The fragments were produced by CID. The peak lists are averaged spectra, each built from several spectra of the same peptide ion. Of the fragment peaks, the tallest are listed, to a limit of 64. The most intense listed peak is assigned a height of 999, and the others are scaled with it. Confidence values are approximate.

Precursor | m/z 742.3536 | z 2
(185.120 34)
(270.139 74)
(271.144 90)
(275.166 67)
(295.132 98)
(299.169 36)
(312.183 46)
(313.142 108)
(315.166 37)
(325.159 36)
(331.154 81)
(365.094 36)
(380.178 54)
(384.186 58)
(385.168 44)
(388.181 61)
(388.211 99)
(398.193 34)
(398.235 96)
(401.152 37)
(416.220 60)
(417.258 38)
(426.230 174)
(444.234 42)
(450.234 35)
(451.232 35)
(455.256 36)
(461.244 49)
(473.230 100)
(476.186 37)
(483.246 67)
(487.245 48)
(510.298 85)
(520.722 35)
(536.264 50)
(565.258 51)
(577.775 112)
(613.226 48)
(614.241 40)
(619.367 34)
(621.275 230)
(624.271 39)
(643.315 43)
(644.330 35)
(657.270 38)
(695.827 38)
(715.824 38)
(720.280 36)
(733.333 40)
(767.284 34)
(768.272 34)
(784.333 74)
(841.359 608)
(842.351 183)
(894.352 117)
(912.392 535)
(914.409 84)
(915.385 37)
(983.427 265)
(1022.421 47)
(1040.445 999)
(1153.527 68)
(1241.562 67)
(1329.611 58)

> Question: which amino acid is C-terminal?
Lysine (K)

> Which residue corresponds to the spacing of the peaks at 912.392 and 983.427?
The separation is 71.035, consistent with alanine (A) at residue mass 71.037.

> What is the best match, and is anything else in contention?
GVSSIGAAGYC(+57.02)WGAK, probability 99%

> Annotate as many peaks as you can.
y3 = 275.166, b4-H2O = 313.142, b4 = 331.154, b5-H2O = 426.230, b5 = 444.234, y4 = 461.244, b6-H2O = 483.246, y10^2 = 520.722, y5 = 621.275, precursor-H2O^2 = 733.333, y6 = 784.333, y7 = 841.359, y7 isotope = 842.351, y8 = 912.392, y9 = 983.427, y10 = 1040.445, y11 = 1153.527

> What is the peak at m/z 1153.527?
The signal at m/z 1153.527 is annotated y11: the last 11 residues (IGAAGYCWGAK), charge 1+.

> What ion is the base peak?
The annotation at m/z 1040.445 is y10, which stands for the last 10 residues (GAAGYCWGAK), charge 1+.

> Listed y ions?
y3, y4, y5, y6, y7, y8, y9, y10 and y11.

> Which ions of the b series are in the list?
b4 and b5.